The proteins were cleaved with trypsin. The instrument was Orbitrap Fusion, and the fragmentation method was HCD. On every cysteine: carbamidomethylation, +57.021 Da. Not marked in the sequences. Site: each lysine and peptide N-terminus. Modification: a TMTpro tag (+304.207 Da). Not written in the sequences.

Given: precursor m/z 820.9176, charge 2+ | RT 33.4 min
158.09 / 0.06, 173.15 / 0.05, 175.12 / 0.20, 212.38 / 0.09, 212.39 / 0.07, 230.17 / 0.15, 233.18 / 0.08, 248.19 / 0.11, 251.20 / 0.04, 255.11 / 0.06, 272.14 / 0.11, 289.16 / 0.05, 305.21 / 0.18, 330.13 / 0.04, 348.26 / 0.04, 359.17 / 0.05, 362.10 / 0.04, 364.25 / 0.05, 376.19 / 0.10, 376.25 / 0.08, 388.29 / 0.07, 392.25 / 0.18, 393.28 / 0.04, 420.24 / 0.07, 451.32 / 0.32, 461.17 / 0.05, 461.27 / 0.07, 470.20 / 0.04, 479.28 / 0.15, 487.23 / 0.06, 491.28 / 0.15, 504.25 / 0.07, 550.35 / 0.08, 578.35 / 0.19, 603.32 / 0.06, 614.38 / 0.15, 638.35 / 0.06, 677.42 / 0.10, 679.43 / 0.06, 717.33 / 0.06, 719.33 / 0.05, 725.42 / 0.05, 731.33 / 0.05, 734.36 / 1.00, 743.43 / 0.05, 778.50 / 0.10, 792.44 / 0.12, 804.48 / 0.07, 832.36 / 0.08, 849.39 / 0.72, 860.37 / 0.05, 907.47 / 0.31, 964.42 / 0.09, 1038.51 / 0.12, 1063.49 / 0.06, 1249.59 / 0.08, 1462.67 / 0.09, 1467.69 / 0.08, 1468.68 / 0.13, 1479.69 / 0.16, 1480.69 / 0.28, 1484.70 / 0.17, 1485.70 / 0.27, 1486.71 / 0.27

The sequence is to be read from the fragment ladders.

The neutral mass of the precursor (m/z 820.9176, 2+) is 1639.821 Da.

y ions in order from the C-terminus, measured from water plus a proton (19.018):
y1 175.12: +156.10 = R
y2 289.16: +114.04 = N
y3 376.19: +87.03 = S
y4 504.25: +128.06 = Q
y5 603.32: +99.07 = V
y6 734.36: +131.04 = M
y7 849.39: +115.03 = D
y8 964.42: +115.03 = D
y9 1063.49: +99.07 = V
y11 1249.59: +186.10 = a gap that fits S + V (order open)
From: last y ion; to: whole peptide (MH+); difference: 391.24 = S with the terminal +304.21

b-ion ladder, read starting at the N-terminus, from a single proton (1.007):
b1 392.25: +391.24 = S with the terminal +304.21
b2 479.28: +87.03 = S
b3 578.35: +99.07 = V
b4 677.42: +99.07 = V
b5 792.44: +115.02 = D
b6 907.47: +115.03 = D
b7 1038.51: +131.04 = M

The peptide in the match is SSVVDDMVQSNR, at 1639.816 Da by calculation.

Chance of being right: 99%
Fragment annotation: 158.09 y1-NH3, 175.12 y1, 272.14 y2-NH3, 289.16 y2, 305.21 whole tag, 330.13 internal-VDD, 359.17 y3-NH3, 362.10 internal-DDM, 364.25 a1, 376.19 y3, 392.25 b1, 461.17 internal-VDDM, 461.27 b2-H2O, 479.28 b2, 487.23 y4-NH3, 504.25 y4, 550.35 a3, 578.35 b3, 603.32 y5, 677.42 b4, 717.33 y6-NH3, 734.36 y6, 792.44 b5, 832.36 y7-NH3, 849.39 y7, 907.47 b6, 964.42 y8, 1038.51 b7, 1063.49 y9, 1249.59 y11